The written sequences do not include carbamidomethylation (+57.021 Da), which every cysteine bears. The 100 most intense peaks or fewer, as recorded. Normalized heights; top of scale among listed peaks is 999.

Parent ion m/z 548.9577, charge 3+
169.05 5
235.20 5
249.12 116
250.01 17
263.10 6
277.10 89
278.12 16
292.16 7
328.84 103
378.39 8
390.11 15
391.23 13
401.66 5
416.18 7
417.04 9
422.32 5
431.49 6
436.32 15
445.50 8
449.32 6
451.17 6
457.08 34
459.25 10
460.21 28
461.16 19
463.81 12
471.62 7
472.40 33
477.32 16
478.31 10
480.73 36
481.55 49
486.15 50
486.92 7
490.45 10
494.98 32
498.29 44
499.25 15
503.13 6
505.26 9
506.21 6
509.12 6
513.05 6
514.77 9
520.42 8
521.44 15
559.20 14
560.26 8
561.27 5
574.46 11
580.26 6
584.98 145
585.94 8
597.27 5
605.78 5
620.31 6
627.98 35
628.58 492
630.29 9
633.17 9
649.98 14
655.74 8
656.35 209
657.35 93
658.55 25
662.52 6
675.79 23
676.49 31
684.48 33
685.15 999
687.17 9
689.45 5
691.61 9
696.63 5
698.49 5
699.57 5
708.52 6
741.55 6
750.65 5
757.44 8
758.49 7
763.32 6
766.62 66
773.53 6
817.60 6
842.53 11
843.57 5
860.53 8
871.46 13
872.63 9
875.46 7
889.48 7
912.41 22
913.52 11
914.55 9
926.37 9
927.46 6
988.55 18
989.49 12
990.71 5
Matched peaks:
249.12 a2
277.10 b2
498.29 y4
499.25 y4 iso1
584.98 y10²⁺
628.58 y11²⁺
675.79 y12-H2O²⁺
685.15 y12²⁺
766.62 y13²⁺
912.41 y7
913.52 y7 iso1
Match: LYLSGAKPWMPRPE
How sure: strong
Alternatives: none
Modifications: none
Formula: C77H117N19O19S
Backbone bonds with an ion: 6 of 13
Neutral mass: 1643.851 Da

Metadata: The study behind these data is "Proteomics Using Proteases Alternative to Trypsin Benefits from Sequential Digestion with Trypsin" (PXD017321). Source species: Schizosaccharomyces pombe OY26. Experimental condition: strain: oy26; material: whole cell lysate; extract: in-gel digest with GluC. Protease used: Glu-C. MS/MS on LTQ Orbitrap Elite, fragmentation by CID. The fragment scans are low resolution (about ±0.5 m/z).